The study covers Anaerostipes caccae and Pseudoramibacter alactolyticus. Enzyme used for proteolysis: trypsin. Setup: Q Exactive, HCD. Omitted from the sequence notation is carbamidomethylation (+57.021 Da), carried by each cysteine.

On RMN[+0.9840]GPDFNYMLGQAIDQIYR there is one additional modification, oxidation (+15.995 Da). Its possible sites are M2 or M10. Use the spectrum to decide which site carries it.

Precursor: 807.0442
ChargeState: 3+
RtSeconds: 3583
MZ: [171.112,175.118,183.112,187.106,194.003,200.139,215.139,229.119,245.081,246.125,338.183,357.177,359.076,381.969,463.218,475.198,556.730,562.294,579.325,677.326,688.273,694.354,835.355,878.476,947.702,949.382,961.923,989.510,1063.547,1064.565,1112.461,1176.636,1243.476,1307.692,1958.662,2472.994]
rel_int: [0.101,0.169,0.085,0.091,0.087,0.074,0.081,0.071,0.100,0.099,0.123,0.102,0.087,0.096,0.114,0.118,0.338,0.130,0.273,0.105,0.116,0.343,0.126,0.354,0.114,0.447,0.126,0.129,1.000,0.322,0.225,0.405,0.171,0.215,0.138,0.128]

Answer: M2 (RM[+15.9949]N[+0.9840]GPDFNYMLGQAIDQIYR). The ions b9²⁺ at 556.730, b8 at 949.382 and b9 at 1112.461 fit M2 and not M10.

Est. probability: 85%
Other possibilities: RMN[+0.9840]GP[+15.9949]DFNYMLGQAIDQIYR (10%)
Peak assignments, assuming the first: 175.118: y1; 338.183: y2; 579.325: y4; 694.354: y5; 878.476: y7; 1063.547: y9; 1176.636: y10; 1307.692: y11; 688.273: b6; 835.355: b7; 949.382: b8; 475.198: b8²⁺; 1112.461: b9; 556.730: b9²⁺; 1243.476: b10; 562.294: y4-NH3; 677.326: y5-NH3; 989.510: y8-NH3; 171.112: internal LG; 229.119: internal ID; 357.177: internal IDQ